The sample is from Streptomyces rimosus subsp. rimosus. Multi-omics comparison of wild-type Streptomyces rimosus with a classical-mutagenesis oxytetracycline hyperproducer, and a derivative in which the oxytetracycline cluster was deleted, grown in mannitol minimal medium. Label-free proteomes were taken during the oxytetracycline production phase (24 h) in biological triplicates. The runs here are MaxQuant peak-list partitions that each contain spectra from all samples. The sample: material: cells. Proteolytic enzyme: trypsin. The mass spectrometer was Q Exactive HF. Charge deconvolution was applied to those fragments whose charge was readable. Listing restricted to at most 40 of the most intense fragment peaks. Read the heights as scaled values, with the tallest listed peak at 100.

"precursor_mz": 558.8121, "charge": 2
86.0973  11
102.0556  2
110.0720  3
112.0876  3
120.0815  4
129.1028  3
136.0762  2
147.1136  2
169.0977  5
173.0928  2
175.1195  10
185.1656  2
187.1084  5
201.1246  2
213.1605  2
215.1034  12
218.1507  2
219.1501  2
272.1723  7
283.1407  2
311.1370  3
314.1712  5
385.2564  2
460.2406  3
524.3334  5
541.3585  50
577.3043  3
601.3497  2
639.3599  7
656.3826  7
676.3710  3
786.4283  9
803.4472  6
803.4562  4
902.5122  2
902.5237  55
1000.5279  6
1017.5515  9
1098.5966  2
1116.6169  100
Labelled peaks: 175.1195 y1, 272.1723 y2, 541.3585 y4, 656.3826 y5, 803.4562 y6, 902.5237 y7, 1017.5515 y8, 215.1034 b2, 314.1712 b3, 524.3334 y4-NH3, 639.3599 y5-NH3, 786.4283 y6-NH3, 1000.5279 y8-NH3, 187.1084 a2, 1116.6169 prec, 86.0973 imm L/I, 112.0876 imm R-NH3, 120.0815 imm F
Suggested sequence: VDVFDLRPR (confidence 99%)
Mods: none | Chemical formula: C50H81N15O14 | Calculated mass: 1115.6087 Da | Bond coverage: 7 of 8 | Source protein: ABC transporter ATP-binding protein YlmA (ylmA2, A0ABY3Z927) | Location: 77-85 | Protein's organism: Streptomyces rimosus | Neutral mass: 1115.610 Da | Order not fixed by the main ion series: L6-R7